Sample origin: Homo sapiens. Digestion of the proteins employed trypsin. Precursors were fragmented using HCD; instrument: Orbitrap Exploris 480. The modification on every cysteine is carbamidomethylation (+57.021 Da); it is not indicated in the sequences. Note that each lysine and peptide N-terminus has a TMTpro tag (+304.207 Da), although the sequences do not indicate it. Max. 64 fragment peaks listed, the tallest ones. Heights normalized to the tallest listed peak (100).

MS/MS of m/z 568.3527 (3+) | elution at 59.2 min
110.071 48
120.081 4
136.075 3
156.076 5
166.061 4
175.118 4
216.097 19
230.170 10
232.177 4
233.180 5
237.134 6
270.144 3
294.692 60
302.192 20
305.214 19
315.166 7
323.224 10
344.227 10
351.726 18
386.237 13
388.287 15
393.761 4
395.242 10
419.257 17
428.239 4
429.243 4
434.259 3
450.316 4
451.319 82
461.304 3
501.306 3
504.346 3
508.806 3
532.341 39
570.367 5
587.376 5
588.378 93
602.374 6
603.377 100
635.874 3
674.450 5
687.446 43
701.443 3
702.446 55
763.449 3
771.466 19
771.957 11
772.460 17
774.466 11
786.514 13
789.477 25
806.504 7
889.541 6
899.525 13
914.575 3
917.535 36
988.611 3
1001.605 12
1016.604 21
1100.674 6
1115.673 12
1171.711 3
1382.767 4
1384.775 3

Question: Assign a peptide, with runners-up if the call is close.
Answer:
1) NLAVSQVVHK 0.99

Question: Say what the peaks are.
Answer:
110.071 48 imm H
120.081 4 unassigned
136.075 3 unassigned
156.076 5 unassigned
166.061 4 unassigned
175.118 4 unassigned
216.097 19 int SQ
230.170 10 unassigned
232.177 4 unassigned
233.180 5 unassigned
237.134 6 int VH
270.144 3 unassigned
294.692 60 y2 2+
302.192 20 unassigned
305.214 19 whole tag
315.166 7 int VSQ
323.224 10 unassigned
344.227 10 y3 2+
351.726 18 unassigned
386.237 13 unassigned
388.287 15 unassigned
393.761 4 y4 2+
395.242 10 unassigned
419.257 17 b1
428.239 4 unassigned
429.243 4 unassigned
434.259 3 unassigned
450.316 4 unassigned
451.319 82 y1
461.304 3 unassigned
501.306 3 y6 2+
504.346 3 a2
508.806 3 unassigned
532.341 39 b2
570.367 5 y2-H2O
587.376 5 unassigned
588.378 93 y2
602.374 6 unassigned
603.377 100 b3
635.874 3 unassigned
674.450 5 a4
687.446 43 y3
701.443 3 unassigned
702.446 55 b4
763.449 3 unassigned
771.466 19 b5-H2O
771.957 11 unassigned
772.460 17 unassigned
774.466 11 unassigned
786.514 13 y4
789.477 25 b5
806.504 7 unassigned
889.541 6 a6
899.525 13 b6-H2O
914.575 3 y5
917.535 36 b6
988.611 3 a7
1001.605 12 y6
1016.604 21 b7
1100.674 6 y7
1115.673 12 b8
1171.711 3 y8
1382.767 4 unassigned
1384.775 3 unassigned